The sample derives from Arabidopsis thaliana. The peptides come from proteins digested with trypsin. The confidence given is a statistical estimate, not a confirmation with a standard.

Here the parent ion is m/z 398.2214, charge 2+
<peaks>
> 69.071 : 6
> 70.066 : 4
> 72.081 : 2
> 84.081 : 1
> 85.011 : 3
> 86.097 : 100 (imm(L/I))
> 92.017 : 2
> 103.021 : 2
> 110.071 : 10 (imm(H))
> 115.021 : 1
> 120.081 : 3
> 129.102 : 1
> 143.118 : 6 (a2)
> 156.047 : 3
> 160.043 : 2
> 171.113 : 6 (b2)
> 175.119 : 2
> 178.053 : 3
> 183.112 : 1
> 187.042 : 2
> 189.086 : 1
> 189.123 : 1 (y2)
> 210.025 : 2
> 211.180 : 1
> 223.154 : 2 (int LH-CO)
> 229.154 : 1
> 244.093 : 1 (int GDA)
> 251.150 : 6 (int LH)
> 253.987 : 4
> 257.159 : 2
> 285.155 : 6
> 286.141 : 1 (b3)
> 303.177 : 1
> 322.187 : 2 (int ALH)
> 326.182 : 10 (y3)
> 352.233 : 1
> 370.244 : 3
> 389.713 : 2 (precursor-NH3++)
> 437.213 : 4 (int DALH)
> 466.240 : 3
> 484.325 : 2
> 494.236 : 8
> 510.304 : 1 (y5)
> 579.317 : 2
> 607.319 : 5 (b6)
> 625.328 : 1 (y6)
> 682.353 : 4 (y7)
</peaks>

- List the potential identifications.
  {"IGDALHIG": "95%"}

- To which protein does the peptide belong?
  Dehydrin HIRD11 (HIRD11, Q9SLJ2), residues 8 to 15; it is shared, with other genes numbering 4.

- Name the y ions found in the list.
  y2, y3, y5, y6 and y7.